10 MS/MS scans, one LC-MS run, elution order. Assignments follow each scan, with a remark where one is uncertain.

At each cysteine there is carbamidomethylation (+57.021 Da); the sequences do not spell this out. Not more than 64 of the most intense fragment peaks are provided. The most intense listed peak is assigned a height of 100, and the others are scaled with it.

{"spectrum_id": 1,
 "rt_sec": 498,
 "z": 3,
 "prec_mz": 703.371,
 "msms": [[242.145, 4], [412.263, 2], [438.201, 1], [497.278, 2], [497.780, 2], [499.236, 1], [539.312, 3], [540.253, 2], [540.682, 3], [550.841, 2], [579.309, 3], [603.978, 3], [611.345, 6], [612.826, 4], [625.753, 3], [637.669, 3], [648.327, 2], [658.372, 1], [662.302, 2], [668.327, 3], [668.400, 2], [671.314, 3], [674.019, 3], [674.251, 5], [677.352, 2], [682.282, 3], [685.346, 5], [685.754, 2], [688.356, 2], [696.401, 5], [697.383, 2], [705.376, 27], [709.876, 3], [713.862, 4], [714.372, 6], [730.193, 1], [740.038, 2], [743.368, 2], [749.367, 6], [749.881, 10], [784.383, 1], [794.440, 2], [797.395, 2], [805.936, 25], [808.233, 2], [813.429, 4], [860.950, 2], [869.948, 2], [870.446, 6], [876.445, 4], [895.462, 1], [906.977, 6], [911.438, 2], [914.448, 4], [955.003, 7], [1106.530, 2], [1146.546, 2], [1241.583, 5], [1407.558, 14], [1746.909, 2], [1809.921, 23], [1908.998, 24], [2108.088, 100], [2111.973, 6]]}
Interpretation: AQVAQIAGKPS[Formyl]SEVSMIHAR - 20%; AQVAQIAGKPSS[Formyl]EVSMIHAR - 20%; another sequence or form - 60%
Too few site-determining ions to place the modification firmly.
Assigned peaks for the leading candidate:
parent+	2108.088
y18+	1908.998
y17+	1809.921
y18++	955.003
y14++	749.367
b6+	611.345
y6+	714.372
y12++	685.346
y11+	1241.583
y13++	713.862
y7+	813.429
y17+++	603.978
b13++	648.327
y16-H2O++	860.950
y15-NH3++	797.395
y16++	869.948

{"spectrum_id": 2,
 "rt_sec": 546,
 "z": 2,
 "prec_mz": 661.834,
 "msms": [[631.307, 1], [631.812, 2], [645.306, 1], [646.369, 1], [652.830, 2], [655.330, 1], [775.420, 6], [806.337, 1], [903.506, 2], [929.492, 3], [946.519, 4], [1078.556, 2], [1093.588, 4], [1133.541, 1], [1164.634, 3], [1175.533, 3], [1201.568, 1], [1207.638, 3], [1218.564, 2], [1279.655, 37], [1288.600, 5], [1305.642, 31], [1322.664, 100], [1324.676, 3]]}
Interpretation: DNFK[Carbamyl]EELEKK - 40%; another sequence or form - 60%
Assigned peaks:
parent+	1322.664
y6+	775.420
y8+	1093.588
y7+	946.519
y7-NH3+	929.492
y9+	1207.638
parent-H2O++	652.830
b6+	806.337
y5+	646.369

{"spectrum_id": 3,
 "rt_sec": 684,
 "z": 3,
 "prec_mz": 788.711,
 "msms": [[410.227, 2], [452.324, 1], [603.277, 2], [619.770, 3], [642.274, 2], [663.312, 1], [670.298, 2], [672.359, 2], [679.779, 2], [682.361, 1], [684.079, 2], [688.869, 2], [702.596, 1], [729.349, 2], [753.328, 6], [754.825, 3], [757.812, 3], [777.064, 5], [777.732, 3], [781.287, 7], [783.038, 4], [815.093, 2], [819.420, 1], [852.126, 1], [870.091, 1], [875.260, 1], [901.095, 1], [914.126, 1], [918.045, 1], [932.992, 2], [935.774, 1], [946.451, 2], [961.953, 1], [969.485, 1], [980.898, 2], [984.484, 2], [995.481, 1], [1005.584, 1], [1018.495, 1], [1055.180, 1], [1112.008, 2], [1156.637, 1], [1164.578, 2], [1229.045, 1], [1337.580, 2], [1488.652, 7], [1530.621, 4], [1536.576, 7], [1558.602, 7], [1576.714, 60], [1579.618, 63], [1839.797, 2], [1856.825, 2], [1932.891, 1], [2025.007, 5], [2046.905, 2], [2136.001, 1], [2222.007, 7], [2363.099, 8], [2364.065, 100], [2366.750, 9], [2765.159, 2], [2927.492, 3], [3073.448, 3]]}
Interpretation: AASEAVKDAALS[Formyl]CDQFFVNHR - 30%; AAS[Formyl]EAVKDAALSCDQFFVNHR - 5%; another sequence or form - 65%
Too few site-determining ions to place the modification firmly.
Assigned peaks for the leading candidate:
y19+	2222.007
parent-NH3+++	783.038
y5+	672.359
y10+	1337.580
b17+	1839.797
y6+	819.420

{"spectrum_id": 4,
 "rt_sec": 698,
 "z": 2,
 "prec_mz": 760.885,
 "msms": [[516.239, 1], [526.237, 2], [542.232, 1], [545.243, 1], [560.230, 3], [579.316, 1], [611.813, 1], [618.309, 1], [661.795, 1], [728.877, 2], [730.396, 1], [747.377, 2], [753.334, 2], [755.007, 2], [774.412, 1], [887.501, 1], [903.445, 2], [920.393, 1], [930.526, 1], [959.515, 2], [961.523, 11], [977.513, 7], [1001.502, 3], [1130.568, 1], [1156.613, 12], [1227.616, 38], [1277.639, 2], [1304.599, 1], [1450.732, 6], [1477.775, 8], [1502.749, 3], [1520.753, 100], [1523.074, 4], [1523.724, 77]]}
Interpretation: no reliable match

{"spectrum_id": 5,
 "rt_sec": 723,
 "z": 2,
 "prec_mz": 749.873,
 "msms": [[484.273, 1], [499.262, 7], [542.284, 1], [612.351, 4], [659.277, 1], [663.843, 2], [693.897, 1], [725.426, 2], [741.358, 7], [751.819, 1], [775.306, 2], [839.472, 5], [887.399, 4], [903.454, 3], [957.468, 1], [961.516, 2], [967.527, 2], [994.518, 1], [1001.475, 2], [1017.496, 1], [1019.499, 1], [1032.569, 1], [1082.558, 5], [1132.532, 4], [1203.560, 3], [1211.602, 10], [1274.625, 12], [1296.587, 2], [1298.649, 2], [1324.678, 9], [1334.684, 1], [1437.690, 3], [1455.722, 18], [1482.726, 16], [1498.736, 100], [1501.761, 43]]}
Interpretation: [Carbamyl]-MLEDQNLISAHGK - 85%; another sequence or form - 15%
Modified residues: carbamylation on the N-terminus
Backbone bonds with an ion: 8 of 12
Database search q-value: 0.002
From protein: cAMP-activated global transcriptional regulator CRP (crp, P0ACK0)
Assigned peaks:
parent+	1498.736
y11+	1211.602
y12+	1324.678
parent-NH3++	741.358
y5+	499.262
y8+	839.472
y10+	1082.558
y6+	612.351
b7+	887.399
y9+	967.527
y7+	725.426
y9++	484.273

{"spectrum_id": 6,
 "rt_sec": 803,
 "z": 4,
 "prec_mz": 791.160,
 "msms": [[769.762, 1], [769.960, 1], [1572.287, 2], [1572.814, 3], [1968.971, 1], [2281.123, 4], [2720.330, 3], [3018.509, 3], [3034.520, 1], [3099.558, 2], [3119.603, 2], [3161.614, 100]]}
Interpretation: [Carbamyl]-VLGKPQTDPTLEWFLSHCHIHKYPSK - 20%; VLGK[Carbamyl]PQTDPTLEWFLSHCHIHKYPSK - 10%; another sequence or form - 70%
Too few site-determining ions to place the modification firmly.
Assigned peaks for the leading candidate:
parent+	3161.614
y15+	1968.971

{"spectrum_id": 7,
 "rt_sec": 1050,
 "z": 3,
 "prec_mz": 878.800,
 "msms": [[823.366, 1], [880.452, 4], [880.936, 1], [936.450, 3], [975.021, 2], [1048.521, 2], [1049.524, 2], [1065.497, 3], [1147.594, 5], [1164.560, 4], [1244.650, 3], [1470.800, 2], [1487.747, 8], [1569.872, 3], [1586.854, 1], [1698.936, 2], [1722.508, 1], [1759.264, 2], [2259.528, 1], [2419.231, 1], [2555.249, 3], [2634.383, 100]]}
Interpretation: SKGEELFTGVVPILVELD[Dehydrated]GDVNGHK - 20%; SKGEELFTGVVPILVELDGD[Dehydrated]VNGHK - 20%; another sequence or form - 60%
Too few site-determining ions to place the modification firmly.
Assigned peaks for the leading candidate:
parent+	2634.383
b11+	1147.594
y11+	1164.560
y9+	936.450
y10+	1065.497
b12+	1244.650
b15+	1569.872
b16+	1698.936
b14+	1470.800
b19-NH3++	975.021
b10+	1048.521
y8+	823.366
y15+	1586.854
y23+	2419.231

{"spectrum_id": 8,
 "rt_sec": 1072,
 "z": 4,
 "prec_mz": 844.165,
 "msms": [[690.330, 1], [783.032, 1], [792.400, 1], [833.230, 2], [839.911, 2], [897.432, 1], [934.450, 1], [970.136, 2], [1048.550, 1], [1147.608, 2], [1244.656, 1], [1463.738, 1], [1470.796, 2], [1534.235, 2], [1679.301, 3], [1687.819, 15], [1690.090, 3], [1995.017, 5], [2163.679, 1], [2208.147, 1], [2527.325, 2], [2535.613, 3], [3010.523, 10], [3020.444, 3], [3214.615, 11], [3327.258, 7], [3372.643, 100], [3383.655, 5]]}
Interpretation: no peptide assigned

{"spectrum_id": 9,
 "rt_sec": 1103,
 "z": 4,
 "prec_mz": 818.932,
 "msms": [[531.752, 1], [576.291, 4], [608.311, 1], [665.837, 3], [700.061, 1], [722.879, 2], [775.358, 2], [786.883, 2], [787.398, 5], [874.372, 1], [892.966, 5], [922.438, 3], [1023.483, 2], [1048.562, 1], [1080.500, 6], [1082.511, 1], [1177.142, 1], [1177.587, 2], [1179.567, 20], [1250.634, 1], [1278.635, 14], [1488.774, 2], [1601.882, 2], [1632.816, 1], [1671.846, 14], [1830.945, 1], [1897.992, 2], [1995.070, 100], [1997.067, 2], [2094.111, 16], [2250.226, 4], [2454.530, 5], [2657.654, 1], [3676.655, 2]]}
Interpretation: none found

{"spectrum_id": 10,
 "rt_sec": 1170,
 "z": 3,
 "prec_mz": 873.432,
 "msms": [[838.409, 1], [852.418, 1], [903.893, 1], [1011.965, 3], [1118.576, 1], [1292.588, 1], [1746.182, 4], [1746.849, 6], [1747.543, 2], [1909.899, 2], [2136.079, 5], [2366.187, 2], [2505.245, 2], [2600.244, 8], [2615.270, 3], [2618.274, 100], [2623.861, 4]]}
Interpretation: DHMVLLEFVTAAGIT[Formyl]HGMDELYK - 15%; DHMVLLEFVT[Formyl]AAGITHGMDELYK - 15%; another sequence or form - 70%
Too few site-determining ions to place the modification firmly.
Assigned peaks for the leading candidate:
parent+	2618.274
y19+	2136.079
y21+	2366.187
y17+	1909.899
b7+	838.409

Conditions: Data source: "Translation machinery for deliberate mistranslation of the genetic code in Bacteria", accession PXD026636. Taxon: Escherichia coli. Recorded for this sample: material: affinity-purified GFP-mCherry reporter protein; extract: trypsin and chymotrypsin digest. Proteolysis was carried out with trypsin. Which instrument? timsTOF Pro.